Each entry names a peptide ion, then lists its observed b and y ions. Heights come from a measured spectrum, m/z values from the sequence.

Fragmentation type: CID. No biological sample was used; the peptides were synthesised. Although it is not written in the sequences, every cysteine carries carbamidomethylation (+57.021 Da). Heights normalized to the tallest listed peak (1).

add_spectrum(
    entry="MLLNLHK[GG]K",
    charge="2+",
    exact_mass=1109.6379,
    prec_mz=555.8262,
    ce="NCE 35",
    m_z=np.array([433.764,526.310,753.437,866.521,389.251,490.306,245.132,639.394,722.402,358.216,472.259,964.540,377.222,585.343,482.773,979.605,320.200]),
    intensity=np.array([1.00,0.71,0.67,0.63,0.49,0.36,0.35,0.35,0.25,0.15,0.15,0.14,0.11,0.10,0.06,0.06,0.02]),
    annotation=["y6++","y3+","y5+","y6+","y2+","y7++","b2+","y4+","b6+","b3+","b4+","b7+","y5++","b5+","b7++","y7+","y4++"]
)

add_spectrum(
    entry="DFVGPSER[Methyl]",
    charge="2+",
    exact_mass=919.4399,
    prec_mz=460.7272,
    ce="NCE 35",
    m_z=np.array([559.283,362.171,263.103,658.352,329.680,502.262,419.193,189.135,251.635,403.214,318.177,732.320]),
    intensity=np.array([1.00,0.54,0.46,0.46,0.26,0.25,0.17,0.02,0.02,0.02,0.01,0.01]),
    annotation=["y5+","b3+","b2+","y6+","y6++","y4+","b4+","y1+","y4++","y7++","y2+","b7+"]
)

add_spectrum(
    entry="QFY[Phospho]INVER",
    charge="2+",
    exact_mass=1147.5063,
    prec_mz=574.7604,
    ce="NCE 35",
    m_z=np.array([517.273,304.162,403.230,630.357,873.387,175.119,437.197,519.164,510.731,276.134,259.140,845.359,974.402,632.248,1020.455]),
    intensity=np.array([1.00,0.81,0.36,0.30,0.25,0.09,0.09,0.06,0.05,0.04,0.03,0.03,0.03,0.01,0.01]),
    annotation=["y4+","y2+","y3+","y5+","y6+","y1+","y6++","b3+","y7++","b2+","y4++","b6+","b7+","b4+","y7+"]
)

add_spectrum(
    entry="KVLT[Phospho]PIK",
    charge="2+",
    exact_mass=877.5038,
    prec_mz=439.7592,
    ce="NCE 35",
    m_z=np.array([357.250,750.416,651.348,147.113,732.406,538.264,341.255,522.269,228.171,260.197,310.164,375.712,326.177,619.321,261.638,366.706,269.635]),
    intensity=np.array([1.00,0.96,0.57,0.31,0.29,0.22,0.19,0.10,0.06,0.04,0.04,0.04,0.03,0.03,0.02,0.02,0.01]),
    annotation=["y3+","y6+","y5+","y1+","b6+","y4+","b3+","b4+","b2+","y2+","b5++","y6++","y5++","b5+","b4++","b6++","y4++"]
)

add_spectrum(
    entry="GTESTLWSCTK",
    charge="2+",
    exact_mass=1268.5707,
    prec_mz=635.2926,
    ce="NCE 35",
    m_z=np.array([681.302,495.223,794.387,775.362,408.191,589.283,982.466,895.434,862.394,556.258,476.199,1123.472,1111.509,248.160,288.119,375.151,1022.425,606.782,491.737]),
    intensity=np.array([1.00,0.87,0.36,0.30,0.24,0.24,0.20,0.16,0.11,0.10,0.06,0.06,0.05,0.03,0.03,0.03,0.03,0.02,0.01]),
    annotation=["y5+","y4+","y6+","b7+","y3+","b6+","y8+","y7+","b8+","y9++","b5+","b10+","y9+","y2+","b3+","b4+","b9+","y10++","y8++"]
)

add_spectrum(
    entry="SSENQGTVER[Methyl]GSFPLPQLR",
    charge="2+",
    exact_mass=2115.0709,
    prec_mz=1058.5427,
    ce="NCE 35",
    m_z=np.array([1014.573,906.989,1603.771,723.451,592.849,513.314,1393.634,870.520,1015.027,957.552,1941.966,1184.690,785.939,706.904,971.511,849.968,1102.512,1246.566,1159.534,626.398,757.428,914.945,416.262,418.157,657.370,745.847,850.916,932.396,1313.732,1490.687,1828.882,697.321,704.285,802.389,803.353,546.215,1412.801,1700.824]),
    intensity=np.array([1.00,0.74,0.60,0.54,0.43,0.34,0.32,0.26,0.22,0.21,0.18,0.14,0.13,0.11,0.11,0.10,0.09,0.09,0.06,0.05,0.05,0.05,0.03,0.03,0.03,0.03,0.03,0.03,0.03,0.03,0.03,0.02,0.02,0.02,0.02,0.01,0.01,0.01]),
    annotation=["y9+","y16++","b15+","y6+","y10++","y4+","b13+","y7+","y18++","y8+","b18+","y10+","y14++","y12++","y17++","y15++","b10+","b12+","b11+","y5+","y13++","b17++","y3+","b4+","y11++","b14++","b16++","b9+","y11+","b14+","b17+","b13++","b7+","b15++","b8+","b5+","y12+","b16+"]
)

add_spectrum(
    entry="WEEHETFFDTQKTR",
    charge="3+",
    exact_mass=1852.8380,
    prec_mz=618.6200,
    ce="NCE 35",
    m_z=np.array([769.865,834.387,705.344,317.188,553.733,404.262,748.395,572.293,532.320,582.231,636.815,276.167,448.235,633.368,316.129,959.389,895.463,521.769,711.273,812.321,840.370,1221.485,266.664,445.172,1106.458,480.198,611.246,661.770,374.701,406.664,789.847,1042.532,175.119,356.140,725.799,1143.579,1450.591]),
    intensity=np.array([1.00,0.67,0.62,0.54,0.43,0.39,0.36,0.34,0.26,0.26,0.23,0.21,0.20,0.20,0.18,0.18,0.16,0.13,0.13,0.10,0.10,0.10,0.08,0.08,0.08,0.07,0.07,0.07,0.05,0.05,0.05,0.05,0.03,0.03,0.03,0.03,0.02]),
    annotation=["y12++","y13++","y11++","y5++","b8++","y3+","y6+","y9++","y4+","b4+","y10++","y2+","y7++","y5+","b2+","b7+","y7+","y8++","b5+","b6+","b13++","b9+","y4++","b3+","b8+","b7++","b9++","b10++","y6++","b6++","b12++","y8+","y1+","b5++","b11++","y9+","b11+"]
)

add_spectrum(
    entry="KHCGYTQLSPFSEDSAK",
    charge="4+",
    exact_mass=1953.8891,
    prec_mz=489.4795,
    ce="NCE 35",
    m_z=np.array([538.253,440.706,359.171,636.284,586.779,660.314,880.405,438.195,494.737,469.556,483.213,318.645,549.251,420.209,391.522,330.160,604.793,703.830,783.352,323.642,374.166,392.180,426.192,540.764,579.923,646.277,765.360,266.161,305.182,512.570,655.317]),
    intensity=np.array([1.00,0.94,0.58,0.36,0.31,0.22,0.17,0.15,0.15,0.14,0.13,0.11,0.09,0.06,0.05,0.03,0.03,0.03,0.03,0.02,0.02,0.02,0.02,0.02,0.02,0.02,0.02,0.01,0.01,0.01,0.01]),
    annotation=["b9++","y8++","b9+++","y6+","b10++","b11++","y8+","b7++","b8++","b12+++","b4+","y6++","y5+","y4+","b10+++","b8+++","y11++","b12++","y7+","b5++","b6++","y7++","b3+","y10++","b15+++","b5+","y14++","b2+","y3+","b13+++","y12++"]
)